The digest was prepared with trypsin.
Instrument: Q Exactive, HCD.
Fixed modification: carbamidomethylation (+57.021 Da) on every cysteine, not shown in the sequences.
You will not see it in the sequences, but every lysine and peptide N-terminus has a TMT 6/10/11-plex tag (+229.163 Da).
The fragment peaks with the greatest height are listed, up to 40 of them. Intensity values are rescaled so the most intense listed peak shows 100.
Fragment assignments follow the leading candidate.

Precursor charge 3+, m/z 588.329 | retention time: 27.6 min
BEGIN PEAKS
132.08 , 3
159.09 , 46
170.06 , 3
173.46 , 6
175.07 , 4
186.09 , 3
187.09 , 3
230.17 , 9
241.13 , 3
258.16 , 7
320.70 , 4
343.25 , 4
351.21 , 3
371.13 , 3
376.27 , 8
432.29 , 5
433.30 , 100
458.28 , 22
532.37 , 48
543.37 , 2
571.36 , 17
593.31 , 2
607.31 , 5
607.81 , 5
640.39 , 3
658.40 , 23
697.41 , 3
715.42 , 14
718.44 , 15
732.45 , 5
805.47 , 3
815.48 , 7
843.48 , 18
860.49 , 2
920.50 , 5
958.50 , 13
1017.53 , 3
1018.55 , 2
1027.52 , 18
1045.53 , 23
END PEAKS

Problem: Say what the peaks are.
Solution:
* 159.09 = W immonium
* 186.09 = GQ internal
* 230.17 = intact tag
* 343.25 = b1
* 351.21 = y4-NH3++
* 376.27 = y1
* 433.30 = y2
* 458.28 = b2
* 532.37 = y3
* 543.37 = a3
* 571.36 = b3
* 640.39 = b4-H2O
* 658.40 = b4
* 697.41 = b5-H2O
* 715.42 = b5
* 718.44 = y4
* 805.47 = y5
* 815.48 = a6
* 843.48 = b6
* 920.50 = y6
* 958.50 = b7
* 1027.52 = b8-H2O
* 1045.53 = b8

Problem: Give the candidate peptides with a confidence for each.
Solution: IDISGQN(deam)SWVGK [99%]